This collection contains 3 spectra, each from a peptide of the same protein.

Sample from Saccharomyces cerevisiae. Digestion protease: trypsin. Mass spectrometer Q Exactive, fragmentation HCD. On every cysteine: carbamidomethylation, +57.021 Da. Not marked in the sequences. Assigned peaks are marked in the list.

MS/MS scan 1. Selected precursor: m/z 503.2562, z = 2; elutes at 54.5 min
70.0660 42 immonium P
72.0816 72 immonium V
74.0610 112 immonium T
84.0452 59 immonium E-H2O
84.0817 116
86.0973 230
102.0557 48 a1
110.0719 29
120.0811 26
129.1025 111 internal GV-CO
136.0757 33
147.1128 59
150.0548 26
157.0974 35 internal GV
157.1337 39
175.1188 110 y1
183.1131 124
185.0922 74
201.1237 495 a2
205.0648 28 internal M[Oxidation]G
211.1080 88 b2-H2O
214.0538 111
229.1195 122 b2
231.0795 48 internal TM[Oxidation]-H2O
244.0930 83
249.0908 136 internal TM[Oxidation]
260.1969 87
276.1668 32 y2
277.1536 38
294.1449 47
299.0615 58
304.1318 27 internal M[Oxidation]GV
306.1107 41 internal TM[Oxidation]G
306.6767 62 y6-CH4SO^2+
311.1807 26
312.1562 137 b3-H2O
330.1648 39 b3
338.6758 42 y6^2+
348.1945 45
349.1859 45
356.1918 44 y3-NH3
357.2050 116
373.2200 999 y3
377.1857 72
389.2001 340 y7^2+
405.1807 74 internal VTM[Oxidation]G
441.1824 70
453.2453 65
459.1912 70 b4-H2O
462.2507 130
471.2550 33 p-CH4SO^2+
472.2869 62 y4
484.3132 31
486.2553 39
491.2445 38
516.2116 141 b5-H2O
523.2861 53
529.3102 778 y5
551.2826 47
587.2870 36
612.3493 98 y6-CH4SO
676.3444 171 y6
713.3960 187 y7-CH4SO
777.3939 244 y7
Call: EVTM[Oxidation]GVPTR
Probability: 99%

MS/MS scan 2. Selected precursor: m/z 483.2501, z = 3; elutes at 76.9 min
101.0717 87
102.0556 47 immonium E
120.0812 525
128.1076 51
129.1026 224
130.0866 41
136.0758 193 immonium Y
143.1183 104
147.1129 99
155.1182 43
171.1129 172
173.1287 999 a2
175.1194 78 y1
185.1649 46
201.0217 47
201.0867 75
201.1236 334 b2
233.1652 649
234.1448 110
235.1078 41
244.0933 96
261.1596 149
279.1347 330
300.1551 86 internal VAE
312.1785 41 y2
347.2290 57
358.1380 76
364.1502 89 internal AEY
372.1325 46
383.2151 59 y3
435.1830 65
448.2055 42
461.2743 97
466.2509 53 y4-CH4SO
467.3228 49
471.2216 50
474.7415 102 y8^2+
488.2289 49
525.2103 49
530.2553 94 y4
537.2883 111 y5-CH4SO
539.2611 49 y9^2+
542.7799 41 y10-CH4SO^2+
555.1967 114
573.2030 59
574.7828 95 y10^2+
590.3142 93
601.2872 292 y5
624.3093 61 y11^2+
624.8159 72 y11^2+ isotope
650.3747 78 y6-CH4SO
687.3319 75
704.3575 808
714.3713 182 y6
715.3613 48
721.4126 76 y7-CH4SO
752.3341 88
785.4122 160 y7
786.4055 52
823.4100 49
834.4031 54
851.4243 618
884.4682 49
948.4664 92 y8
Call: TVVAEYAIAM[Oxidation]AHR
Probability: 99%

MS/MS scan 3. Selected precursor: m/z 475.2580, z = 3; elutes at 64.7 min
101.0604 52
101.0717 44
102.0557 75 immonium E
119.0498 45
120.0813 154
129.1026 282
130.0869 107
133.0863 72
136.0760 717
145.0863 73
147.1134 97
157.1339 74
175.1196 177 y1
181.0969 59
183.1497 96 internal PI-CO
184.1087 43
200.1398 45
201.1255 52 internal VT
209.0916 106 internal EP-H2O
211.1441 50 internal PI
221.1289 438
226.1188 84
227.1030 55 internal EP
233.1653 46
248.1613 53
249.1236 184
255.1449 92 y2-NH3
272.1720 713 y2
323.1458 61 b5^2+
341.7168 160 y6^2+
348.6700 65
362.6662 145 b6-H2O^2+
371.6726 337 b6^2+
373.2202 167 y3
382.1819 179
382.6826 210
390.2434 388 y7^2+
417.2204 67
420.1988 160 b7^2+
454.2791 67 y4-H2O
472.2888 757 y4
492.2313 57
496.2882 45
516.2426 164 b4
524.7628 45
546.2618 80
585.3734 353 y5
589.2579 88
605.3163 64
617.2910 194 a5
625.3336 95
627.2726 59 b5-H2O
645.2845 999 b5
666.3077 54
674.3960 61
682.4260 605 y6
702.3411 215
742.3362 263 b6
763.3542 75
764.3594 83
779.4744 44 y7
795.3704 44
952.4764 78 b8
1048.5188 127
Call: TREEEPPIVTPR
Probability: 99%

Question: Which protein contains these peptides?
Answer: Antiviral helicase SKI2 (SKI2, P35207).

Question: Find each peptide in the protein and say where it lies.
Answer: TVVAEYAIAMAHR (358-370), EVTMGVPTR (791-799), TREEEPPIVTPR (1159-1170).

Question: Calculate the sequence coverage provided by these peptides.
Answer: 3% of the protein: 34 of 1287 residues.